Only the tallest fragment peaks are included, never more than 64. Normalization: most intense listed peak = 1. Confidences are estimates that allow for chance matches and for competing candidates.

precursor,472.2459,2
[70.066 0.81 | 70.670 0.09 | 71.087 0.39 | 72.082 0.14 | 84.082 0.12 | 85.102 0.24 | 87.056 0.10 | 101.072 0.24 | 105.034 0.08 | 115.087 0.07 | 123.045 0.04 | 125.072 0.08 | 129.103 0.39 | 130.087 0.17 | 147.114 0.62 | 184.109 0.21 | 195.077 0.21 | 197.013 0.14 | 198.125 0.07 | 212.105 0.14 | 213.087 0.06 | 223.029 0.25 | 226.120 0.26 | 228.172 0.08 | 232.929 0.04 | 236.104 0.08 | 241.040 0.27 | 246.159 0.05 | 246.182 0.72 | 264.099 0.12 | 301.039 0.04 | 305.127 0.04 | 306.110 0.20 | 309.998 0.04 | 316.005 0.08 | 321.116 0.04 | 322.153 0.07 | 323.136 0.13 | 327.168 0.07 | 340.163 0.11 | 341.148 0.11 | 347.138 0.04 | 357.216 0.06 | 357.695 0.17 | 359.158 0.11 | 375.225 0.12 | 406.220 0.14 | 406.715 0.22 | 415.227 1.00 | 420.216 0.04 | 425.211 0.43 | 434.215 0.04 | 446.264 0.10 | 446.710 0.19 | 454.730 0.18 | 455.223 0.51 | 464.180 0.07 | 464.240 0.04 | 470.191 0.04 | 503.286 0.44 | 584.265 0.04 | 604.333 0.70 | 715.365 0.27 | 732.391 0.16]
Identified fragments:
147.114: y1 +K
246.182: y2 +V
375.225: y3 +E
446.264: y4 +A
503.286: y5 +G
604.333: y6 +T
732.391: y7 +Q
415.227: y8++ +P
212.105: b2 +NP
340.163: b3 +Q
129.103: y1-H2O
130.087: y1-NH3
228.172: y2-H2O
357.216: y3-H2O
715.365: y7-NH3
357.695: y7-H2O++
406.220: y8-H2O++
406.715: y8-NH3++
195.077: b2-NH3
322.153: b3-H2O
323.136: b3-NH3
87.056: a1
184.109: a2
198.125: internal PQ-CO
226.120: internal PQ
327.168: internal PQT
359.158: internal TGAE
70.066: immonium P
72.082: immonium V
84.082: immonium K-NH3
101.072: immonium Q
Best hit: NPQTGAEVK
Match confidence: 0.99
Mods: none | Elemental formula: C39H66N12O15 | Calculated mass: 942.4771 Da | Mass error: +0.2 ppm | Share of listed intensity explained: 66% | Neutral mass: 942.477 Da | Stretches of unproven order: none

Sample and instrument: The peptides result from digestion with trypsin. For these measurements the instrument was Q Exactive.